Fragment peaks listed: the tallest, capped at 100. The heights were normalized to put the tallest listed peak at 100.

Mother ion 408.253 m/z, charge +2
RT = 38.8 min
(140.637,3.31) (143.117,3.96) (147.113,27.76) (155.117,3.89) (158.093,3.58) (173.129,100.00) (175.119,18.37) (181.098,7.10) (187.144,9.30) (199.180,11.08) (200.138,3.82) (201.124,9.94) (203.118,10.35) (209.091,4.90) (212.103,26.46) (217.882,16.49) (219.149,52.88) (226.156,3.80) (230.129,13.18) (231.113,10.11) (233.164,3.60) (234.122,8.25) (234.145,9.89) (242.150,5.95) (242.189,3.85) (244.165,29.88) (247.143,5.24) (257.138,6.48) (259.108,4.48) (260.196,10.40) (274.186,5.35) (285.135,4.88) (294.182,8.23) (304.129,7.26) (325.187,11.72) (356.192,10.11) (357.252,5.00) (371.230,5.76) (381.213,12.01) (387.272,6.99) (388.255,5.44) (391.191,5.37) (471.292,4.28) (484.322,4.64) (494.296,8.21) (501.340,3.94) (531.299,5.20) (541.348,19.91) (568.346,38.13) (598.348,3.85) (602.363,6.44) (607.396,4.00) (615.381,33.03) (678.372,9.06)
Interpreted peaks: [(147.113, "y1"), (260.196, "y2"), (388.255, "y3"), (501.340, "y4"), (615.381, "y5"), (201.124, "b2"), (371.230, "y3-NH3"), (173.129, "a2"), (356.192, "int. NIQ")]
Rank 1: SLNIQLK - fairly confident
Mods: none
Calculated monoisotopic mass: 814.4913 Da
Explained intensity: 31%
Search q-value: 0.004
Protein match: Phosphatidylinositol glycan anchor biosynthesis class T (PIGT, F1N4W0)
Species: Bos taurus

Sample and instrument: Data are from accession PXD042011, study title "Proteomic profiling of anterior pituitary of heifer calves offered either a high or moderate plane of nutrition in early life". Biological source: Bos taurus. Experimental condition: material: anterior pituitary; time: 21 weeks of age. The protein sample was treated with trypsin for digestion. How were the spectra acquired? On Q Exactive HF, using HCD.